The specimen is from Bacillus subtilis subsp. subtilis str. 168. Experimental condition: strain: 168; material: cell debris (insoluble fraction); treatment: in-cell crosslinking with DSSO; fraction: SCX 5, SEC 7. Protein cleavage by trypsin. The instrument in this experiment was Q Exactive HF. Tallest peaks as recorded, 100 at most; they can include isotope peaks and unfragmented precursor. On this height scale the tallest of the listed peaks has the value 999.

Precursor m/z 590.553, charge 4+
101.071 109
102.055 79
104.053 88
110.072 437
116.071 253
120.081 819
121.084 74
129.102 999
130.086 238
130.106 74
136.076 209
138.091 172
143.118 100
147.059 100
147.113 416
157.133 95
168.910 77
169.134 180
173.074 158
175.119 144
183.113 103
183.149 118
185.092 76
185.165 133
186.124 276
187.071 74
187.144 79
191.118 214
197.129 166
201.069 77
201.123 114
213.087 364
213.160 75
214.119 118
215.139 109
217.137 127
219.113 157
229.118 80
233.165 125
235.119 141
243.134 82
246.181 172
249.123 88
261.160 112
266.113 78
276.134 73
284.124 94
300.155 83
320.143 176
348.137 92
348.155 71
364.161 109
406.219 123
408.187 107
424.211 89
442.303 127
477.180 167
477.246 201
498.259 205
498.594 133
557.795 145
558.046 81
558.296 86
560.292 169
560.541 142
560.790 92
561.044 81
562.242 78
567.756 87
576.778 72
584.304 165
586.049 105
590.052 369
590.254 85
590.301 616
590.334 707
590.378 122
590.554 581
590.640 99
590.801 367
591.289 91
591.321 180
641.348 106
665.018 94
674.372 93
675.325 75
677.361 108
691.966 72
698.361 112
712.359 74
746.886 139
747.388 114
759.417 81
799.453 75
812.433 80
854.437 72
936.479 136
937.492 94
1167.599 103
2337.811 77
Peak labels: E immonium = 102.055; M immonium = 104.053; H immonium = 110.072; F immonium = 120.081; F immonium isotope = 121.084; y1-18 = 129.102; y1-17 = 130.086; y1-18 isotope = 130.106; y1 = 147.113; y2 = 246.181; internal-IGE = 300.155; internal-AFE = 348.155; y7^2+ = 406.219; y14^3+ = 498.259; y14^3+ isotope = 498.594; y20^4+ = 557.795; y20^4+ isotope = 558.046; y20^4+ 2nd isotope = 558.296; y11^2+ = 584.304; precursor-18^4+ = 586.049; precursor^4+ = 590.554; precursor^4+ isotope = 590.801; y6 = 674.372; y13^2+ = 698.361; y14^2+ = 746.886; y14^2+ isotope = 747.388; y11 = 1167.599
Proposed peptide: MAFEFKLPDIGEGIHEGEIVK
Confidence: probable, 90%
Mods: none
Elemental formula: C108H167N25O32S
Monoisotopic mass: 2358.1930 Da
Intensity explained: 38%
Protein: Dihydrolipoyllysine-residue acetyltransferase component of pyruvate dehydrogenase complex (pdhC, P21883)
Protein's organism: Bacillus subtilis